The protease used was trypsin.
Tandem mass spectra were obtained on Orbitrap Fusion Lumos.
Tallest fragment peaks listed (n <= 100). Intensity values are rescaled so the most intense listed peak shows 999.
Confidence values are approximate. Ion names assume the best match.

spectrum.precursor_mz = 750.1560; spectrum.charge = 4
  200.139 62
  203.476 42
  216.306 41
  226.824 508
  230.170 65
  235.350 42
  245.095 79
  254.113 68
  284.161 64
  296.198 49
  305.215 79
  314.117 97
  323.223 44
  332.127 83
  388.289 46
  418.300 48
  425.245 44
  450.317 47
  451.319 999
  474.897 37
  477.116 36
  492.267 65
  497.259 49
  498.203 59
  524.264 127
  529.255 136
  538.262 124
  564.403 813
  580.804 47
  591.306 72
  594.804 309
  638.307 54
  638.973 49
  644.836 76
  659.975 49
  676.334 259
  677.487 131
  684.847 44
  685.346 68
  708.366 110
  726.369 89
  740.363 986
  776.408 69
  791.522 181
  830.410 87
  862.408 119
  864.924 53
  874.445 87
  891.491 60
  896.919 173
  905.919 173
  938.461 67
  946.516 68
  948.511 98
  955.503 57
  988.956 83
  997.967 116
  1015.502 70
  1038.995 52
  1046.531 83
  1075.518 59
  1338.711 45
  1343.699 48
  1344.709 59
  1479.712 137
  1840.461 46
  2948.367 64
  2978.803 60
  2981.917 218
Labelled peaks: y1 451.319; y2 564.403; y3 677.487; y4 791.522; b3 591.306; b6 938.461; b7 1075.518; b7^2+ 538.262; b8^2+ 594.804; b9^2+ 676.334; b10 1479.712; b10^2+ 740.363; b12^2+ 862.408; b13^2+ 905.919; b15^2+ 997.967; b7-18^2+ 529.255; b13-18^2+ 896.919; b15-18^2+ 988.956; b16-17^2+ 1038.995; internal-PM[+15.9949] 245.095; internal-PSV 284.161; internal-PM[+15.9949]S-18 314.117; internal-PM[+15.9949]S 332.127; cleaved tag 305.215
ID: [+304.2071]-GNDM[+15.9949]ISHLYQPM[+15.9949]SPSVLNLIK[+304.2071]
Confidence in the match: 99%
Molecular formula: C120[13C]14H219N29[15N]4O39S2
Monoisotopic mass: 2996.5960 Da
Cleavages seen: 13 of 20
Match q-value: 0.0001
Measured neutral mass: 2996.595 Da